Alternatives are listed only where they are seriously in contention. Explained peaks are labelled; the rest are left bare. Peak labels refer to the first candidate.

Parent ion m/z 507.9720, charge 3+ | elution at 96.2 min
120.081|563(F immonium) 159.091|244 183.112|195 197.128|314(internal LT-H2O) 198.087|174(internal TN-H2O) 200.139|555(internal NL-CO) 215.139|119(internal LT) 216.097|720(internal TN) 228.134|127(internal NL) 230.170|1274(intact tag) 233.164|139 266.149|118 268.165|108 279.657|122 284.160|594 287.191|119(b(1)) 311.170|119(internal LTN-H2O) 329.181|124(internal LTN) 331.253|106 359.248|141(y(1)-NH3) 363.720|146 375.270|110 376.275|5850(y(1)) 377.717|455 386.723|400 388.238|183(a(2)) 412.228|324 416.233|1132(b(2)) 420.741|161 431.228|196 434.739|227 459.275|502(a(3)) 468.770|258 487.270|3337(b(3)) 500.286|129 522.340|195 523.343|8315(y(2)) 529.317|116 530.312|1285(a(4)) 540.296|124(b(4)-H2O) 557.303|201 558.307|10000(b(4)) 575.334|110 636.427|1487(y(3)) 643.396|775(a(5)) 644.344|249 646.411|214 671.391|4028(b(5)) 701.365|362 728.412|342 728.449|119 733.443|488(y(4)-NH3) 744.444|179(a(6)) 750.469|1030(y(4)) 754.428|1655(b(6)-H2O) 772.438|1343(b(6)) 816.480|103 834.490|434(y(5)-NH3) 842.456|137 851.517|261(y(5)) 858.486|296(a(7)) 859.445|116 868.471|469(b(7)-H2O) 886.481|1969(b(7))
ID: [+229.1629]-GEAALTNLFK[+229.1629]
Certainty: secure
Mods: a TMT 6/10/11-plex tag on the N-terminus and a TMT 6/10/11-plex tag on K10; Molecular formula: C64[13C]8H118N14[15N]2O19; Theoretical neutral mass: 1520.8968 Da; Precursor error: -1.7 ppm; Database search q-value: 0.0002; Residues the ladder does not order: none

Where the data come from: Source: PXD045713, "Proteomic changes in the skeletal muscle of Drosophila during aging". Sampled organism(s): Drosophila melanogaster. The sample: run type: fraction series; strain: w1118; material: thorax (skeletal muscle), male; mixed conditions: age 1 week and 8 weeks; fraction: 2. Proteolysis was carried out with trypsin. Recorded with HCD fragmentation (instrument: Orbitrap Fusion).